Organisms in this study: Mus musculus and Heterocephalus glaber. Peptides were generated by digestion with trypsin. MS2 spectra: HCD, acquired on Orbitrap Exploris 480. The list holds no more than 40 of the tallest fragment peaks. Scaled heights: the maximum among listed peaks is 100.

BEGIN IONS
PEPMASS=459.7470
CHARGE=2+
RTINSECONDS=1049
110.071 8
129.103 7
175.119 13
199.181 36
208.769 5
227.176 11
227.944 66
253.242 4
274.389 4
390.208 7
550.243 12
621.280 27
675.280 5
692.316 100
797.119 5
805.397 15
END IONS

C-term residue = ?
R = arginine.

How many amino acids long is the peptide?
It has 8 residues.

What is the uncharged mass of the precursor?
The calculation (m/z − 1.00728) × 2 returns 917.479 Da.

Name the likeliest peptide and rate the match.
1. LLAAC(+57.02)SQR 0.99

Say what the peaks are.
[(175.119, "y1"), (199.181, "a2"), (227.176, "b2"), (390.208, "y3"), (550.243, "y4"), (621.280, "y5"), (675.280, "y6-NH3"), (692.316, "y6"), (805.397, "y7")]

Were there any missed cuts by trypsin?
Zero.